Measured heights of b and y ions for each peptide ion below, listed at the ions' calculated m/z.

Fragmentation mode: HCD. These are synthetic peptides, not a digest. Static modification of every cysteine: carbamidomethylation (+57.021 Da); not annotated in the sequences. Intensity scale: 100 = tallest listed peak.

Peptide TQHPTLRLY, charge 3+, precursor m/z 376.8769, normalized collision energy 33
```text
182.081 Th / 5 y1
184.090 Th / 1 b3 2+
230.114 Th / 2 b2
295.165 Th / 3 y2
367.172 Th / 5 b3
381.729 Th / 13 y6 2+
417.733 Th / 1 b7 2+
450.259 Th / 4 y7 2+
451.266 Th / 19 y3
564.350 Th / 26 y4
665.398 Th / 35 y5
762.451 Th / 100 y6
899.510 Th / 1 y7
```

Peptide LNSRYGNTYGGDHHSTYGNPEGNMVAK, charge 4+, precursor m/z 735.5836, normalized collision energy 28
```text
147.113 Th / 6 y1
218.150 Th / 8 y2
228.134 Th / 4 b2
315.166 Th / 2 b3
317.218 Th / 2 y3
423.213 Th / 100 y8 2+
453.725 Th / 5 b8 2+
471.267 Th / 3 b4
480.234 Th / 3 y9 2+
562.302 Th / 2 y5
587.596 Th / 3 b16 3+
619.323 Th / 32 y6
641.951 Th / 3 b17 3+
660.958 Th / 11 b18 3+
678.630 Th / 4 y19 3+
691.352 Th / 3 b6
698.972 Th / 34 b19 3+
718.321 Th / 6 b13 2+
731.323 Th / 38 b20 3+
748.366 Th / 17 y7
769.335 Th / 2 y22 3+
774.337 Th / 2 b21 3+
786.851 Th / 8 b14 2+
793.344 Th / 2 b22 3+
805.395 Th / 5 b7
821.376 Th / 4 y15 2+
830.367 Th / 7 b15 2+
831.359 Th / 5 b23 3+
845.419 Th / 51 y8
880.890 Th / 10 b16 2+
904.733 Th / 4 y25 3+
906.443 Th / 15 b8
935.910 Th / 23 y18 2+
942.748 Th / 4 y26 3+
962.422 Th / 4 b17 2+
990.933 Th / 28 b18 2+
1016.483 Th / 4 y10
1017.442 Th / 12 y19 2+
1047.954 Th / 73 b19 2+
1069.506 Th / 3 b9
1298.576 Th / 5 b12
```

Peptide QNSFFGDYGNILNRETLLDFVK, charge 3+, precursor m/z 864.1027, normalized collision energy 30
```text
147.113 Th / 24 y1
197.128 Th / 2 y3 2+
243.109 Th / 26 b2
246.181 Th / 16 y2
330.141 Th / 14 b3
393.250 Th / 30 y3
477.209 Th / 3 b4
508.277 Th / 15 y4
621.361 Th / 6 y5
674.385 Th / 6 y11 2+
730.927 Th / 3 y12 2+
734.445 Th / 3 y6
816.459 Th / 20 y14 2+
835.492 Th / 4 y7
897.991 Th / 47 y15 2+
955.505 Th / 19 y16 2+
984.015 Th / 100 y17 2+
1057.549 Th / 79 y18 2+
1131.084 Th / 21 y19 2+
1174.600 Th / 27 y20 2+
1231.621 Th / 4 y21 2+
```

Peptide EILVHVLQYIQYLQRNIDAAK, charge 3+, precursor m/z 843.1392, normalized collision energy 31
```text
147.113 Th / 37 y1
218.150 Th / 18 y2
243.134 Th / 38 b2
289.187 Th / 38 y3
356.218 Th / 51 b3
404.214 Th / 9 y4
455.286 Th / 11 b4
548.313 Th / 5 b9 2+
592.345 Th / 25 b5
660.357 Th / 6 y11 2+
691.414 Th / 20 b6
798.431 Th / 12 y13 2+
862.460 Th / 18 y14 2+
915.501 Th / 7 y8
919.002 Th / 66 y15 2+
932.556 Th / 12 b8
968.536 Th / 60 y16 2+
1028.585 Th / 18 y9
1037.066 Th / 100 y17 2+
1086.600 Th / 27 y18 2+
1095.620 Th / 10 b9
1120.115 Th / 11 b18 2+
1143.142 Th / 16 y19 2+
1191.648 Th / 20 y10
1319.707 Th / 12 y11
```

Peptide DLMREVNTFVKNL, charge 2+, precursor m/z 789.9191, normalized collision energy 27
```text
132.102 Th / 9 y1
229.118 Th / 11 b2
246.145 Th / 20 y2
374.240 Th / 63 y3
473.308 Th / 12 y4
480.234 Th / 13 b8 2+
553.769 Th / 10 b9 2+
667.350 Th / 13 b11 2+
721.424 Th / 6 y6
724.372 Th / 68 b12 2+
732.406 Th / 16 y12 2+
744.371 Th / 11 b6
835.467 Th / 6 y7
858.414 Th / 9 b7
959.461 Th / 17 b8
1106.530 Th / 43 b9
1205.598 Th / 100 b10
1333.693 Th / 14 b11
```

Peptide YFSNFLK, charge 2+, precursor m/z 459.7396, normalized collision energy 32
```text
147.113 Th / 14 y1
260.197 Th / 20 y2
261.158 Th / 2 y4 2+
311.139 Th / 8 b2
378.208 Th / 1 y6 2+
407.265 Th / 15 y3
512.214 Th / 1 b4
521.308 Th / 9 y4
608.340 Th / 100 y5
659.282 Th / 1 b5
755.409 Th / 63 y6
```

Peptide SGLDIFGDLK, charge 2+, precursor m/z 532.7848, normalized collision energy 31
```text
145.061 Th / 13 b2
147.113 Th / 11 y1
258.145 Th / 20 b3
260.197 Th / 22 y2
373.172 Th / 42 b4
432.245 Th / 23 y4
486.256 Th / 8 b5
579.314 Th / 63 y5
692.398 Th / 40 y6
807.425 Th / 100 y7
920.509 Th / 14 y8
```

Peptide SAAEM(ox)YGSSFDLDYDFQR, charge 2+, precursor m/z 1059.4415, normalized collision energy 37
```text
159.076 Th / 40 b2
175.119 Th / 36 y1
230.114 Th / 29 b3
303.178 Th / 10 y2
359.156 Th / 20 b4
450.246 Th / 100 y3
506.192 Th / 6 b5
565.273 Th / 21 y4
728.336 Th / 86 y5
843.363 Th / 25 y6
956.447 Th / 48 y7
1071.474 Th / 22 y8
1218.543 Th / 17 y9
1305.575 Th / 19 y10
1392.607 Th / 16 y11
1449.628 Th / 34 y12
1612.691 Th / 18 y13
```

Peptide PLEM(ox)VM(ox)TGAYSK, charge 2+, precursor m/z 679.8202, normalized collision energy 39
```text
147.113 Th / 90 y1
211.144 Th / 96 b2
234.145 Th / 100 y2
340.187 Th / 73 b3
397.208 Th / 51 y3
468.245 Th / 18 y4
487.222 Th / 44 b4
525.267 Th / 40 y5
586.291 Th / 26 b5
626.314 Th / 45 y6
773.350 Th / 18 y7
```

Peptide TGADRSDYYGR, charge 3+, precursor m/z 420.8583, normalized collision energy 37
```text
159.076 Th / 21 b2
175.119 Th / 37 y1
232.140 Th / 20 y2
395.204 Th / 25 y3
458.717 Th / 29 y7 2+
551.749 Th / 32 y9 2+
558.267 Th / 55 y4
580.260 Th / 100 y10 2+
673.294 Th / 12 y5
760.326 Th / 35 y6
```